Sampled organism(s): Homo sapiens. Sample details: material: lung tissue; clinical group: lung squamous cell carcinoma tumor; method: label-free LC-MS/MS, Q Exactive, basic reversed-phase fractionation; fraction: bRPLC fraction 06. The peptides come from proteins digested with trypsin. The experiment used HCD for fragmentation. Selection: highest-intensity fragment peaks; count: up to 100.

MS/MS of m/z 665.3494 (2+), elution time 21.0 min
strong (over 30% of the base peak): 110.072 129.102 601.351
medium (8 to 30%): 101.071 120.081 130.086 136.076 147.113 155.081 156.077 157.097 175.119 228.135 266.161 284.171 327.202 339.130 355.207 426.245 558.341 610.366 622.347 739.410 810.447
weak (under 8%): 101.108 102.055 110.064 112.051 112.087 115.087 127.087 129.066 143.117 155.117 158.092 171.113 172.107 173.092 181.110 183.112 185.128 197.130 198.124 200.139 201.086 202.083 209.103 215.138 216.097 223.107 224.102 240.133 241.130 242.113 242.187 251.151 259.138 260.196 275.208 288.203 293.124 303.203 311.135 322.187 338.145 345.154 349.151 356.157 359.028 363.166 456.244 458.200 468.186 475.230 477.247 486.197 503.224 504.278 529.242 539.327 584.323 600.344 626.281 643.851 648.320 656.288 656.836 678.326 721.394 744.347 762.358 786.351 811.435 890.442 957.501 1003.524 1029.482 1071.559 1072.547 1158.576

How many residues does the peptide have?
Its length is 12 residues.

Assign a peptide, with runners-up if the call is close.
[Carbamyl]-KSNFAEALAAHK, 99%

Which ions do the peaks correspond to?
y1	147.113
y2	284.171
y3	355.207
y4	426.245
y5	539.327
y6	610.366
y7	739.410
y8	810.447
y9	957.501
y10	1071.559
y11	1158.576
b1	172.107
b2	259.138
y1-H2O	129.102
y1-NH3	130.086
y2-H2O	266.161
y7-H2O	721.394
b2-H2O	241.130
b2-NH3	242.113
b3-NH3	356.157
b4-NH3	503.224
b10-NH3	1029.482
prec-NH3++	656.836
internal ALAA	327.202
internal SNF	349.151
imm. K	101.108
imm. E	102.055
imm. H	110.072
imm. F	120.081

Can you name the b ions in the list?
b1 and b2.

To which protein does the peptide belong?
Protein disulfide-isomerase (P4HB, P07237), residues 31 to 42.